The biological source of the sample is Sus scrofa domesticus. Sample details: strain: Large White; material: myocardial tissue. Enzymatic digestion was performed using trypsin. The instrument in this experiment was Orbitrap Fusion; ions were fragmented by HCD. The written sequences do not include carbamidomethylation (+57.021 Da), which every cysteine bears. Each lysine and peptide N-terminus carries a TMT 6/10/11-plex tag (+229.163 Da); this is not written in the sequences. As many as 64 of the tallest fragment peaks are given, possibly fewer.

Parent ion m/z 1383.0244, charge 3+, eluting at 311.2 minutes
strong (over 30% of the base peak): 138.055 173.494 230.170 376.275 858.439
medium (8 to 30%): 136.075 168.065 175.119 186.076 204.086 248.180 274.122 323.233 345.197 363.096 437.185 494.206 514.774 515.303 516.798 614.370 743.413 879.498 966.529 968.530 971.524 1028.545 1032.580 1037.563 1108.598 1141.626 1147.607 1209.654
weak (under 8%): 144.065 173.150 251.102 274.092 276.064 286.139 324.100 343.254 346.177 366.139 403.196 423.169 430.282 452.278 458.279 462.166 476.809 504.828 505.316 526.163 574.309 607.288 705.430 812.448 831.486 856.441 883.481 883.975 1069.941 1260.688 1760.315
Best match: DLGVEDLGIYSCDVTETDGIAASYLIDEEELKR
Posterior probability: 99%
Modified residues: only the fixed ones; Formula: C174[13C]8H290N40[15N]2O65S; Calculated mass: 4146.0608 Da; Mass error: -2.3 ppm; Explained intensity: 45%; Bonds covered: 18 of 32; Neutral mass: 4146.051 Da; Residues whose order the peaks leave open: Y10-D18, G19-I20, S23-L25, L31-K32
Labelled peaks: {"immonium Y": 136.075, "y_1": 175.119, "tag ion": 230.170, "internal GVE": 286.139, "y_3(2+)": 323.233, "b_1": 345.197, "internal SCD": 363.096, "a_2": 430.282, "y_5(2+)": 452.278, "b_2": 458.279, "internal SCDV": 462.166, "b_3": 515.303, "y_6(2+)": 516.798, "internal YSCD": 526.163, "y_7(2+)": 574.309, "b_4": 614.370, "b_5": 743.413, "y_11(2+)": 812.448, "b_6": 858.439, "y_13(2+)": 883.481, "y_13(2+) iso1": 883.975, "y_15(2+)": 968.530, "b_7": 971.524, "b_8": 1028.545, "y_6": 1032.580, "b_9": 1141.626, "y_7": 1147.607, "y_8": 1260.688}